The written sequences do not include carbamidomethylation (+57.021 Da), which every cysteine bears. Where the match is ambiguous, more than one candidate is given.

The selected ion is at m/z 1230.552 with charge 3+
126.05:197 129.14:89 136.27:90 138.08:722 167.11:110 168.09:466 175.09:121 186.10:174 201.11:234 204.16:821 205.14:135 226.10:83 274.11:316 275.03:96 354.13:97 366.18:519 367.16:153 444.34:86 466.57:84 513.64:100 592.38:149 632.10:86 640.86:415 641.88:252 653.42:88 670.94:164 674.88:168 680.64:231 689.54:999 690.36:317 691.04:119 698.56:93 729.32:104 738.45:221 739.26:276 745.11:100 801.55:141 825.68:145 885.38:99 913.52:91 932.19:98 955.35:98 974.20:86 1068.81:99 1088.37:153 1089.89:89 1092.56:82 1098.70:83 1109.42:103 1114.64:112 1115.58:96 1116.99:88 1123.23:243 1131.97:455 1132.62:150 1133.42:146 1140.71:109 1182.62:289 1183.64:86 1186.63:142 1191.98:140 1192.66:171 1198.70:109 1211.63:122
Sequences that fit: none found

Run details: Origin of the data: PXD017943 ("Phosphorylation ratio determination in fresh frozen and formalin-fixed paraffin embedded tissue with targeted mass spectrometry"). Sampled organism(s): Homo sapiens. Sample conditions: material: fresh frozen brain tissue; clinical group: normal brain. Mass spectrometer used: Orbitrap Fusion Lumos. Fragment masses are of low resolution, good to about 0.5 m/z.